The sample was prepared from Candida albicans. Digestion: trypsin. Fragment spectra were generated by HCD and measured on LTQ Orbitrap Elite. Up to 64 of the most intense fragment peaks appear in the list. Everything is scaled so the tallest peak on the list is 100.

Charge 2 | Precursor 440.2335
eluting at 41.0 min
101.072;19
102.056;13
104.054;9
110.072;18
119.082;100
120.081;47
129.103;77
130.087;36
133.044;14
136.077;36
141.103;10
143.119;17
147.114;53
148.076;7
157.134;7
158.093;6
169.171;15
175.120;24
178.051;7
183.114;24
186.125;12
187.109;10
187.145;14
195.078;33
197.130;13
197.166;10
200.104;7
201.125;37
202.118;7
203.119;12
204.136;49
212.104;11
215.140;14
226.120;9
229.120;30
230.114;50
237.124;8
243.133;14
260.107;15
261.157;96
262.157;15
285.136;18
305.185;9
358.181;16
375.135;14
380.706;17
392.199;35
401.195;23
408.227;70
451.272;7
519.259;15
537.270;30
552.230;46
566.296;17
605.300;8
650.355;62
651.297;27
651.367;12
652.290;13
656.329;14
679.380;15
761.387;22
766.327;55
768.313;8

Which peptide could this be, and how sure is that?
1) TQLEFGGK (99%)

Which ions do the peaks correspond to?
101.072 -> immonium Q, 102.056 -> immonium E, 120.081 -> immonium F, 129.103 -> y1-H2O, 130.087 -> y1-NH3, 147.114 -> y1, 186.125 -> y2-H2O, 187.109 -> y2-NH3, 202.118 -> a2, 204.136 -> y2, 212.104 -> b2-H2O, 230.114 -> b2, 261.157 -> y3, 380.706 -> y7-H2O++, 408.227 -> y4, 519.259 -> y5-H2O, 537.270 -> y5, 650.355 -> y6, 761.387 -> y7-NH3

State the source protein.
D-arabinono-1,4-lactone oxidase (ALO1, O93852), residues 499 to 506.

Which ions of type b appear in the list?
b2.